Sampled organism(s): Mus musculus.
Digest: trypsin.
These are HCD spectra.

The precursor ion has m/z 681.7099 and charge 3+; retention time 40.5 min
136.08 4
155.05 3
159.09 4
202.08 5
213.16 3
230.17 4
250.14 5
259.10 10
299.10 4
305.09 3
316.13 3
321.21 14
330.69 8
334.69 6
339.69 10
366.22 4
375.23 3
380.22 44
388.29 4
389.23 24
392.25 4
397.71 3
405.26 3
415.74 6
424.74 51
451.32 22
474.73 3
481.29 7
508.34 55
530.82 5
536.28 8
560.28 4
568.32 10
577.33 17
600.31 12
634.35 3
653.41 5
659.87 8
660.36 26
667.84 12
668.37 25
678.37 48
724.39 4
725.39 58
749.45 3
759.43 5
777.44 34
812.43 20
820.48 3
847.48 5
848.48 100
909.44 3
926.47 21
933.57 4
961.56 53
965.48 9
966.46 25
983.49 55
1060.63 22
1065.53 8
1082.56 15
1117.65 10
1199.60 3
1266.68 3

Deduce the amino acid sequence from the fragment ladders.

Precursor m/z 681.7099, charge 3+, neutral mass 2042.108 Da.

Take water plus a proton (19.018) as the start and read the y series from the C-terminus:
y1 451.32: +432.30 = K(+304.21)
y2 508.34: +57.02 = G
y3 668.37: +160.03 = C(+57.02)
y4 725.39: +57.02 = G
y5 812.43: +87.04 = S
y6 926.47: +114.04 = N
y7 983.49: +57.02 = G
y8 1082.56: +99.07 = V
y10 1266.68: +184.12 = maybe A + L/I; order not shown
Last y ion to MH+: 776.44 = an unread stretch

Stepping through the b ions from the N-terminus, beginning from a proton (1.007):
b1 392.25: +391.24 = S with the terminal +304.21
b3 577.33: +185.08 = maybe A + N, or G + Q; order not shown
b4 678.37: +101.04 = T
b5 777.44: +99.07 = V
b6 848.48: +71.04 = A
b7 961.56: +113.08 = L/I
b8 1060.63: +99.07 = V
b9 1117.65: +57.02 = G

What the steps support is [TMTpro]-S<gap 185.08>TVALVGNSGC[Carbamidomethyl]GK[TMTpro]; they leave the rest open. I and L are not distinguished.

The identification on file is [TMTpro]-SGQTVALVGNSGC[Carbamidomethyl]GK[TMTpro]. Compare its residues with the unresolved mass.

The gap of 185.08 is GQ, calculated 185.080.
Peptide mass: 2042.108 Da (calculated).

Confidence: 0.99
Fragment ions: y1 at 451.32; y2 at 508.34; y3 at 668.37; y3++ at 334.69; y4 at 725.39; y5 at 812.43; y6 at 926.47; y7 at 983.49; y8 at 1082.56; y10 at 1266.68; b1 at 392.25; b3 at 577.33; b4 at 678.37; b5 at 777.44; b6 at 848.48; b7 at 961.56; b8 at 1060.63; b9 at 1117.65; y5-H2O++ at 397.71; y6-NH3 at 909.44; y7-H2O at 965.48; y7-NH3 at 966.46; y8-NH3 at 1065.53; b4-H2O at 660.36; b5-H2O at 759.43; a5 at 749.45; a6 at 820.48; a7 at 933.57; int NS at 202.08; int LV at 213.16; int GNS at 259.10; int SGC[Carbamidomethyl] at 305.09; int GNSG at 316.13